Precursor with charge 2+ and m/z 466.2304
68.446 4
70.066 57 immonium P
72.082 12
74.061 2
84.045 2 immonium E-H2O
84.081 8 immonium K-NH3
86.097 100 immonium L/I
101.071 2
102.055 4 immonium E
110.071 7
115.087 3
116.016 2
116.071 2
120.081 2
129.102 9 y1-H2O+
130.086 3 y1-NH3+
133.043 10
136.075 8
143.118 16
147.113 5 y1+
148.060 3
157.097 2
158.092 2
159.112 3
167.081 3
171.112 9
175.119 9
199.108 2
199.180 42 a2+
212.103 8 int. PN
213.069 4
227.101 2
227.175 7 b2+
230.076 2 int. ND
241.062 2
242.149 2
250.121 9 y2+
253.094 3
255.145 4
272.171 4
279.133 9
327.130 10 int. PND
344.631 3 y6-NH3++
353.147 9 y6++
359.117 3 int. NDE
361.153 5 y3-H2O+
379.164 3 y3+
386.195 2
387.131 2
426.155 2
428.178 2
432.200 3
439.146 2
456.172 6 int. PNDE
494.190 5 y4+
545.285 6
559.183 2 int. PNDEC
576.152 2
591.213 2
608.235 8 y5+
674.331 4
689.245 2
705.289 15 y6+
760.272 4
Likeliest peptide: ILPNDECK - confident
Mods: none
Elemental formula: C39H66N10O14S
Precursor error: -2.0 ppm
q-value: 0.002
Measured neutral mass: 930.446 Da
Order not fixed by the main ion series: none

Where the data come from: The biological material was derived from Homo sapiens. Peptides were generated by digestion with trypsin. Acquisition: HCD on Q Exactive.